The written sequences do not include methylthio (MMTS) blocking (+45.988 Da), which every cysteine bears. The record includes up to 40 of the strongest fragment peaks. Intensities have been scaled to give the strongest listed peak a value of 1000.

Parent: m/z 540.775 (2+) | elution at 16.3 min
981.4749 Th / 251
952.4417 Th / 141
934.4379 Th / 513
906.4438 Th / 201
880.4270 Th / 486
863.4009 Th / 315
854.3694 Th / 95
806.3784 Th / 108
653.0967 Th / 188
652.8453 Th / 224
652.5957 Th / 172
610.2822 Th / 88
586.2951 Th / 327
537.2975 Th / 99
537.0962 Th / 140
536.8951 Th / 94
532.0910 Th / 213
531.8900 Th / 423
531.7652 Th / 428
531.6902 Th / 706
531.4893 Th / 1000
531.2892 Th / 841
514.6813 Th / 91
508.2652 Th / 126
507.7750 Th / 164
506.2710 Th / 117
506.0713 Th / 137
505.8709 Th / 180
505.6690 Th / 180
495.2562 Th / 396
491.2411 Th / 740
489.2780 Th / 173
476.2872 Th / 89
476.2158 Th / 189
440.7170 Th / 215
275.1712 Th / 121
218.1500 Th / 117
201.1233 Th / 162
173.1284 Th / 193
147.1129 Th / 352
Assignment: VTGGRN[Deamidated]GYGAK - 0.99
PTMs: deamidation on N6
Calculated monoisotopic mass: 1079.5360 Da
Intensity explained: 46%
Cleavages seen: 7 of 10
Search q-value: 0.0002
Marked peaks:
147.1129,y1
173.1284,a2
201.1233,b2
218.1500,y2
275.1712,y3
440.7170,y9^2
491.2411,y10^2
495.2562,y5
531.7652,parent-H2O^2
586.2951,b6
610.2822,y6
806.3784,b8
863.4009,b9
880.4270,y9
906.4438,a10
934.4379,b10
981.4749,y10

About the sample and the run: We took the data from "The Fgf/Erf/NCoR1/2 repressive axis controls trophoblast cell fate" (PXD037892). The sample analysed here came from Mus musculus. Conditions of this sample: strain: TSGFP trophoblast stem cell line; material: trophoblast stem cells; genotype: Tbl1x-3xFlag overexpression; treatment: PD0325901; dose: 3 µM; extract: anti-FLAG co-immunoprecipitation of nuclear extract, on-bead digest; method: Orbitrap Fusion Lumos. Protease: trypsin. Frag. method: HCD.